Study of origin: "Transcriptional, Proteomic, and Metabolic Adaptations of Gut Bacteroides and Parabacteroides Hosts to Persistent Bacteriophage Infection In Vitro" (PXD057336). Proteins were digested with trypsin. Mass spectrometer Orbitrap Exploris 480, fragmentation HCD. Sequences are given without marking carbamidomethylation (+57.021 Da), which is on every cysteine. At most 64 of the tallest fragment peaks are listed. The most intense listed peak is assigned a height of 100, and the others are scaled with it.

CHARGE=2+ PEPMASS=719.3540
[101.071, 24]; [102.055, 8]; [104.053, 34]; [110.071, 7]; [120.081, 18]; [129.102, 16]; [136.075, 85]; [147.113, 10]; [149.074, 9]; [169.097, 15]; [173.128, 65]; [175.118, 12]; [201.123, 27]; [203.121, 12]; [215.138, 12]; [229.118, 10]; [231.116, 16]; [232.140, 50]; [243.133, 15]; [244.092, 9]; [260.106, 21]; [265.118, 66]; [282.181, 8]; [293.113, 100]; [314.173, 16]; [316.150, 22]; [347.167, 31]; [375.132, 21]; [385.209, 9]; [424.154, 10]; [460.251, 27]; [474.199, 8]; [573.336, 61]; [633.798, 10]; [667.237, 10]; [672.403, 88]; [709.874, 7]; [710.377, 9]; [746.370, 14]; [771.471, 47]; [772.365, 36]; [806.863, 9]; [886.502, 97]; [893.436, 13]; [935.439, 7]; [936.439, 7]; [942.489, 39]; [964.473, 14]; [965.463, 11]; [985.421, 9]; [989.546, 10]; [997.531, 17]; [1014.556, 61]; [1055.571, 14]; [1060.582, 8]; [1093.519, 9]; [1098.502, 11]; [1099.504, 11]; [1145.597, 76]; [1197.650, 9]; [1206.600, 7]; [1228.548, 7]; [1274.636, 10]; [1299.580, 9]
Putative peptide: YEMQDVVIIDGR
Certainty: low
Other contenders: YEMQDVVLIDGR - low
Leucine and isoleucine cannot be told apart here.
Neutral mass: 1436.693 Da
Ions assigned (best match): immonium Q = 101.071, immonium E = 102.055, immonium M = 104.053, immonium Y = 136.075, y1 = 175.118, internal ID-CO = 201.123, internal ID = 229.118, y2 = 232.140, internal QD = 244.092, internal MQ = 260.106, a2 = 265.118, b2 = 293.113, internal DVV = 314.173, y3 = 347.167, internal MQD = 375.132, b3 = 424.154, y4 = 460.251, internal MQDV = 474.199, y5 = 573.336, b5 = 667.237, y6 = 672.403, y7 = 771.471, y8 = 886.502, y9-NH3 = 997.531, y9 = 1014.556, y10 = 1145.597, y11 = 1274.636